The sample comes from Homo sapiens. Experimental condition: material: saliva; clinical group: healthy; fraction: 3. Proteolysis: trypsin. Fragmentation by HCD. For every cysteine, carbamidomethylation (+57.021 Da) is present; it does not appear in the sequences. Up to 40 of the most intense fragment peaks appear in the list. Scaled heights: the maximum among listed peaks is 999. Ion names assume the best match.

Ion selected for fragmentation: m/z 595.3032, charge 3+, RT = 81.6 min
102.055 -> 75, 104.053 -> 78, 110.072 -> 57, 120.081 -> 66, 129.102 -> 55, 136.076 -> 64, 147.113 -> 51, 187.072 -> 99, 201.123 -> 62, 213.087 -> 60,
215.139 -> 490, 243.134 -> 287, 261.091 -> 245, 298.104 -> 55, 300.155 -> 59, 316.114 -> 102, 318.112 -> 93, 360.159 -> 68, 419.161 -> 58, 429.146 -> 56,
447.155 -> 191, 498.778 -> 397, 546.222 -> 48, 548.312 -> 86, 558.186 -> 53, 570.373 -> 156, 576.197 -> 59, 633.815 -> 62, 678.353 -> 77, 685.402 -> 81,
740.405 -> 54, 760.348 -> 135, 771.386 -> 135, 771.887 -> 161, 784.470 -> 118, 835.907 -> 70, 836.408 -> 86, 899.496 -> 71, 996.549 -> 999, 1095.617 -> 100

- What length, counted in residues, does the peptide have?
  It has 16 residues.

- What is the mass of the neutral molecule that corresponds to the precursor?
  It comes to 1782.888 Da, via (m/z − 1.00728) × 3.

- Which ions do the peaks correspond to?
  147.113 y1 | 570.373 y5 | 685.402 y6 | 784.470 y7 | 899.496 y8 | 996.549 y9 | 498.778 y9²⁺ | 1095.617 y10 | 548.312 y10²⁺ | 678.353 y12²⁺ | 771.386 y14²⁺ | 835.907 y15²⁺ | 243.134 b2 | 300.155 b3 | 129.102 y1-H2O | 215.139 a2 | 187.072 internal EG | 213.087 internal PD | 261.091 internal EM | 298.104 internal EGE-H2O | 316.114 internal EGE | 318.112 internal GEM | 360.159 internal MQ[Deamidated]V | 447.155 internal EGEM | 102.055 imm(E) | 104.053 imm(M) | 771.887 y14²⁺ 13C | 836.408 y15²⁺ 13C

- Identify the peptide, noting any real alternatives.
  IEGEMQ[Deamidated]VPDVDIRGPK
Probability correct: 0.99

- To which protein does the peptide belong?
  Neuroblast differentiation-associated protein AHNAK (AHNAK, Q09666), residues 1092 to 1107.

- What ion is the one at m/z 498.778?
  m/z: 498.778 | Ion: y9²⁺ | Description: the last 9 residues (PDVDIRGPK), charge 2+

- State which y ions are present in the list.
  y1, y5, y6, y7, y8, y9, y10, y12, y14 and y15.

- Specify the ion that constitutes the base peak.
  m/z 996.549 represents y9, namely the last 9 residues (PDVDIRGPK), charge 1+.